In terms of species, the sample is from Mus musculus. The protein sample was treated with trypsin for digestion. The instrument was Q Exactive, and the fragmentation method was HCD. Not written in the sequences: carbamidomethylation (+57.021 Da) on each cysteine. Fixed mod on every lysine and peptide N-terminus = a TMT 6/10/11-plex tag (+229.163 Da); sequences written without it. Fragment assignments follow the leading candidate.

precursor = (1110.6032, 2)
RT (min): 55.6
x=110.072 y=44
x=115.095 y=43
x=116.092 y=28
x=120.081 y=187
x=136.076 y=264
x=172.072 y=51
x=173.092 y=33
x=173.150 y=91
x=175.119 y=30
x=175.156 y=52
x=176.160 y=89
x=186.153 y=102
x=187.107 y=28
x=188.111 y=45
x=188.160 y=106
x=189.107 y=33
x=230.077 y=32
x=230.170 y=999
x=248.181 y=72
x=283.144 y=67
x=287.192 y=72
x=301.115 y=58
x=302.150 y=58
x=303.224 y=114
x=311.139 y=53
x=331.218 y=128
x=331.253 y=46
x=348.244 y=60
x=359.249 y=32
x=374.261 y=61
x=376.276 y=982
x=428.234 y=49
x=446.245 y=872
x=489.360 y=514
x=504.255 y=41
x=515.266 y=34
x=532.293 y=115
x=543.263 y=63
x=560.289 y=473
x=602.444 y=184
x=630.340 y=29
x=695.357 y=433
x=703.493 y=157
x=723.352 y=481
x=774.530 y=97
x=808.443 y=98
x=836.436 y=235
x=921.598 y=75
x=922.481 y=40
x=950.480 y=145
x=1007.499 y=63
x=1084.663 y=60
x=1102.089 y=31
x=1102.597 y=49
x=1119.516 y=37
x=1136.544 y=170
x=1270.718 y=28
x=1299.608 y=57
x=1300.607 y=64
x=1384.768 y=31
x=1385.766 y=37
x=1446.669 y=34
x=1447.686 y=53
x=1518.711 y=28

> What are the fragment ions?
- 120.081: F immonium
- 136.076: Y immonium
- 172.072: int(NG)
- 173.092: int(AT)
- 230.077: int(DN)
- 230.170: tag ion
- 283.144: int(YF-CO)
- 301.115: int(NGE)
- 303.224: a1
- 311.139: int(YF)
- 331.218: b1
- 359.249: y1-NH3
- 376.276: y1
- 428.234: b2-H2O
- 446.245: b2
- 489.360: y2
- 532.293: a3
- 543.263: b3-NH3
- 560.289: b3
- 602.444: y3
- 695.357: a4
- 703.493: y4
- 723.352: b4
- 774.530: y5
- 808.443: a5
- 836.436: b5
- 921.598: y6
- 922.481: a6
- 950.480: b6
- 1007.499: b7
- 1084.663: y7
- 1102.089: precursor-NH3²⁺
- 1102.597: precursor-NH3²⁺+i
- 1119.516: b8-NH3
- 1136.544: b8
- 1270.718: y9
- 1299.608: b9
- 1300.607: b9+i
- 1384.768: y10
- 1385.766: y10+i
- 1446.669: b10

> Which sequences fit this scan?
- TDNYINGEYFATIIK, 0.99

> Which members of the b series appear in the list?
b1, b2, b3, b4, b5, b6, b7, b8, b9 and b10.

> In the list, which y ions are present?
y1, y2, y3, y4, y5, y6, y7, y9 and y10.

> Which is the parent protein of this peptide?
AMP deaminase 1 (Ampd1, Q3V1D3), residues 392 to 406.

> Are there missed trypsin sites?
It has none.